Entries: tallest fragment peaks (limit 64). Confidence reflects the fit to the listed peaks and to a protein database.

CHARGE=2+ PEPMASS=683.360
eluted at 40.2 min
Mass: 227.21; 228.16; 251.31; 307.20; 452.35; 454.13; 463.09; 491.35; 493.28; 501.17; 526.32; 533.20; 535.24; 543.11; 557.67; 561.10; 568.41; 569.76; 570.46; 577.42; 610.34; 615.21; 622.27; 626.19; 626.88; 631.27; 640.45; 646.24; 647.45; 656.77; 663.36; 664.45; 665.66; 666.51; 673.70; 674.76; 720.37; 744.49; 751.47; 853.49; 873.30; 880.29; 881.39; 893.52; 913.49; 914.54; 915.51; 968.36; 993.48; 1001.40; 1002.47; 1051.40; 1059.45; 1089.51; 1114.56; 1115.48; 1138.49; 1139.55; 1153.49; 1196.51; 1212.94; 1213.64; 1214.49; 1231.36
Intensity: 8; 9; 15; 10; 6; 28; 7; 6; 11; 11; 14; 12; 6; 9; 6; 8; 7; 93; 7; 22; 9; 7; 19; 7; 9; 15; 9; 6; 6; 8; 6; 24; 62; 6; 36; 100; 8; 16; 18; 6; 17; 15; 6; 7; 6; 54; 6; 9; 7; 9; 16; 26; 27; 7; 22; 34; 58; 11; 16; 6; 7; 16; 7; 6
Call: NISHYEEQLVK[+6.0201]
Confidence: 99%
Other contenders: none in contention
Modifications: a heavy SILAC label on K11; Share of listed intensity explained: 49%; Bonds covered: 9 of 10; Protein: cAMP-dependent protein kinase type II-alpha regulatory subunit (Prkar2a, P12367); Location: 378-388; Protein's organism: Mus musculus; Precursor neutral mass: 1364.705 Da; Order not shown by the fragments: N1-I2
Assigned peaks:
493.28: y_4
622.27: y_5
751.47: y_6
914.54: y_7
1051.40: y_8
526.32: y_8^2
1138.49: y_9
569.76: y_9^2
228.16: b_2
452.35: b_4
615.21: b_5
744.49: b_6
873.30: b_7
1001.40: b_8
1114.56: b_9
1213.64: b_10
1196.51: b_10-17
674.76: precursor-18^2
915.51: y_7 isotope
1139.55: y_9 isotope
1214.49: b_10 isotope

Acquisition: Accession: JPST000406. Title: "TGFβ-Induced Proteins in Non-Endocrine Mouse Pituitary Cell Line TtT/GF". Taxon: Mus musculus. The sample: strain: TtT/GF; material: cultured cells; silac mix: vehicle (light) and SB431542 TGFβ receptor I inhibitor (heavy); fraction: fraction 8. Digestion enzyme: trypsin. Spectra from LTQ Orbitrap. MS2 resolution: low (0.5 m/z tolerance).